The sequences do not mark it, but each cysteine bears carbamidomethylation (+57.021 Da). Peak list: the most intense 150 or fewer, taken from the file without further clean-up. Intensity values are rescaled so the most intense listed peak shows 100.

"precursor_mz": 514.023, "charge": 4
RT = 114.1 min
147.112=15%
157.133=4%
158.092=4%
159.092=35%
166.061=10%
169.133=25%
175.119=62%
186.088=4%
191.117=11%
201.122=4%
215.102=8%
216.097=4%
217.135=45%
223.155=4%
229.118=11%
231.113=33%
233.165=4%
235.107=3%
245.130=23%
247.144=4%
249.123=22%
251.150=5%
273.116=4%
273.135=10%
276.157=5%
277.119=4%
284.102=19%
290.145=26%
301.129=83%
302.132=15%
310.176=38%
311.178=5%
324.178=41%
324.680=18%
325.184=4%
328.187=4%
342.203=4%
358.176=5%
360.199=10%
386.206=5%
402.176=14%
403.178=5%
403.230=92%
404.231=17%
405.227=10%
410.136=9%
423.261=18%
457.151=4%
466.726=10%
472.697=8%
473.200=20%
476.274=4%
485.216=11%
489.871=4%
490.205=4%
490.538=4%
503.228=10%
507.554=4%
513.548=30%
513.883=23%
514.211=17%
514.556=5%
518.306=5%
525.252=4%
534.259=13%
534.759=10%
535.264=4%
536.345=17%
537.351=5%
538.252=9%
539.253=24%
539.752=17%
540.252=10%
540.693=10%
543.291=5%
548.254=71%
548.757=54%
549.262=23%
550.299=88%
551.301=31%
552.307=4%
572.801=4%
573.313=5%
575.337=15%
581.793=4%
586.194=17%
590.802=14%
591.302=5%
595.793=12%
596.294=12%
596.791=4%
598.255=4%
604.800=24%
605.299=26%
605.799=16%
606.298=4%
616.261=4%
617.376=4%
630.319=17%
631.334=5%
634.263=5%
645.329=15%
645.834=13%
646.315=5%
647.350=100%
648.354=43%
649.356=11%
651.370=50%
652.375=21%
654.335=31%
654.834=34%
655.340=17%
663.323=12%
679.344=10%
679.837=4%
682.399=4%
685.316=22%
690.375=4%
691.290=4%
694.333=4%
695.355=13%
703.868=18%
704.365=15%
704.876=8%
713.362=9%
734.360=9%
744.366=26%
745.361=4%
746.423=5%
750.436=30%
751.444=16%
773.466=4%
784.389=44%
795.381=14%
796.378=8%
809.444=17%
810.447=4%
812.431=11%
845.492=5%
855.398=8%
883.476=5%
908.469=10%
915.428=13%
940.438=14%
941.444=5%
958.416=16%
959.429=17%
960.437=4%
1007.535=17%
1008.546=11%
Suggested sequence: YHTTMGPGLHIVVPFIDR 99%
Modifications: none | Formula: C95H145N25O24S | Backbone bonds with an ion: 13 of 17 | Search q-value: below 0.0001 | From protein: Putative membrane protein with protease subunit (Bd2675, Q6MJU3) | Protein positions: 42-59 | Taxon: Bdellovibrio bacteriovorus | Neutral mass: 2052.063 Da | Residues the ladder does not order: Y1-H2, P7-H10
Assigned peaks: y(1)-NH3 158.092, y(1) 175.119, int(ID-CO) 201.122, int(PF-CO) 217.135, int(LH-CO) 223.155, int(ID) 229.118, int(PF) 245.130, int(LH) 251.150, y(2)-NH3 273.116, a(2) 273.135, y(2) 290.145, b(2) 301.129, b(2) isotope 302.132, y(5)++ 324.178, y(5)++ isotope 324.680, y(5)++ 2nd isotope 325.184, y(3)-NH3 386.206, b(3) 402.176, b(3) isotope 403.178, y(3) 403.230, y(3) isotope 404.231, int(PGLH) 405.227, b(4)-H2O 485.216, b(4) 503.228, int(PGLHI) 518.306, b(10)-H2O++ 539.253, b(10)-H2O++ isotope 539.752, b(10)-H2O++ 2nd isotope 540.252, b(10)++ 548.254, b(10)++ isotope 548.757, b(10)++ 2nd isotope 549.262, y(4) 550.299, y(4) isotope 551.301, y(4) 2nd isotope 552.307, b(11)-H2O++ 595.793, b(11)-H2O++ isotope 596.294, b(11)-H2O++ 2nd isotope 596.791, b(11)++ 604.800, b(11)++ isotope 605.299, b(11)++ 2nd isotope 605.799, b(11)++ 3rd isotope 606.298, b(5)-H2O 616.261, int(PGLHIV) 617.376, y(5)-NH3 630.319, b(5) 634.263, b(12)-H2O++ 645.329, b(12)-H2O++ isotope 645.834, y(5) 647.350, y(5) isotope 648.354, y(5) 2nd isotope 649.356, b(12)++ 654.335, b(12)++ isotope 654.834, b(12)++ 2nd isotope 655.340, b(6) 691.290, b(13)++ 703.868, b(13)++ isotope 704.365, y(6) 746.423, y(7) 845.492, b(9)-H2O 940.438, b(9)-H2O isotope 941.444
Likely also present: FDLHSLVANWQNSSTHAK/4 at m/z 514.51, with y(1) 147.112, y(5) 543.291, b(6) 713.362, y(7) 744.366, b(7) 812.431

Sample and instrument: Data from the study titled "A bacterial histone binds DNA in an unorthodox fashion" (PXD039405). The study tests whether the histone-fold protein Bd0055 is an abundant chromatin component in the predatory bacterium Bdellovibrio bacteriovorus. Label-free proteomics was done on whole cell extracts of attack-phase cells and on sucrose-gradient fractions (soluble top fraction versus nucleoid fraction) to measure protein abundance and nucleoid enrichment. This deposit holds whole cell extract runs and top-fraction runs, each in duplicate. Recorded for this sample: organism: Bdellovibrio bacteriovorus; material: cells; extract: whole cell extract; method: Q Exactive, HCD, 120 min gradient. Protease used: trypsin. Fragmentation = HCD.